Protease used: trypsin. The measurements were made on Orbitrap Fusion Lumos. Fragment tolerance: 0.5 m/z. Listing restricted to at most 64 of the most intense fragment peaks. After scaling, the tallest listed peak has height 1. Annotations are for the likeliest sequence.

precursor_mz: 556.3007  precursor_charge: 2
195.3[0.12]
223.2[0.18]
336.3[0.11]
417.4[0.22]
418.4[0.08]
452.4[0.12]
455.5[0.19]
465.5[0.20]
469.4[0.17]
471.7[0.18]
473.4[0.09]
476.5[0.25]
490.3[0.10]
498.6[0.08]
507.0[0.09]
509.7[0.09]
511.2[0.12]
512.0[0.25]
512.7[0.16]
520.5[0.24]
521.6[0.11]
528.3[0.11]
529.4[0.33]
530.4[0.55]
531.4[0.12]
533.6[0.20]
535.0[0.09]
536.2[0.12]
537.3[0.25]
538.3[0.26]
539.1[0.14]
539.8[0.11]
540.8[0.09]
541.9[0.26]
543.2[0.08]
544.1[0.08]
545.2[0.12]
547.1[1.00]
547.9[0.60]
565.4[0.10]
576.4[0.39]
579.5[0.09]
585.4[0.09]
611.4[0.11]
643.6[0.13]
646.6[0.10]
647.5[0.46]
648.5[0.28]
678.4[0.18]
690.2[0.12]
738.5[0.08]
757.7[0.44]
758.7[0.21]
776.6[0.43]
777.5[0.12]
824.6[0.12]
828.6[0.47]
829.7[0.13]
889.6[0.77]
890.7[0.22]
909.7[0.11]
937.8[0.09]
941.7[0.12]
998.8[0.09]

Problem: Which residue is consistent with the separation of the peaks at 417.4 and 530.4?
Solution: Gap 113.0: leucine or isoleucine (L/I), residue mass 113.1.

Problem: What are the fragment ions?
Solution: y3+ +ELR = 417.4; y4+ +L = 530.4; parent-H2O++ = 547.1; y3+ 13C = 418.4; y4+ 13C = 531.4

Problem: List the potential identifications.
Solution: MHAELLELR [highly likely]

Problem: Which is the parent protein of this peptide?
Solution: NAB domain-containing protein (SELMODRAFT_126235, D8SW70), residues 405 to 413; the same sequence is also encoded elsewhere (other genes: 1).